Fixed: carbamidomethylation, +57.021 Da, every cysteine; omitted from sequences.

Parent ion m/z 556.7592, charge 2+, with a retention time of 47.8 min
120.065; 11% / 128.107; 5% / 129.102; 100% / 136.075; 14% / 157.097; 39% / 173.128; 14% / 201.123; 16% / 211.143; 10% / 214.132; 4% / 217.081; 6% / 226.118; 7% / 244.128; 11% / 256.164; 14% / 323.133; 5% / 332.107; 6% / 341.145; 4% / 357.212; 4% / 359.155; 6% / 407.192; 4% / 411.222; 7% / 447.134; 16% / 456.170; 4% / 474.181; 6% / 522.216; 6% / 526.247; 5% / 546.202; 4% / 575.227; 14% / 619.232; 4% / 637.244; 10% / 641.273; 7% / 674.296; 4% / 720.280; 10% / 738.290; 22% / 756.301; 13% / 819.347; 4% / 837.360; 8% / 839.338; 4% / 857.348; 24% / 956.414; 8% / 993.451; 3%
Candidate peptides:
* GVVTDDDKYT, 0.99
Mods: none; Formula: C47H73N11O20; Calculated monoisotopic mass: 1111.5033 Da; Precursor error: +0.5 ppm; Matched intensity: 79%; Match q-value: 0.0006; Residues whose order the peaks leave open: G1-V2, K8-Y9
Ions assigned:
120.07 y1+
411.22 y3+
526.25 y4+
641.27 y5+
756.30 y6+
857.35 y7+
956.41 y8+
157.10 b2+
256.16 b3+
357.21 b4+
993.45 b9+
738.29 y6-H2O+
839.34 y7-H2O+
129.10 a2+
173.13 internal VT-CO
201.12 internal VT
217.08 internal TD
244.13 internal DK
332.11 internal TDD
359.16 internal DDK
407.19 internal DKY
447.13 internal TDDD
474.18 internal DDDK
522.22 internal DDKY
136.08 immonium Y

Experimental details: Species: Stylophora pistillata. Sample conditions: material: skeleton (cleaned skeletal powder); treatment: BS3 cross-linking; extract: EDTA-soluble skeletal organic matrix. Proteins were cut into peptides with trypsin. Spectrometer: Q Exactive HF.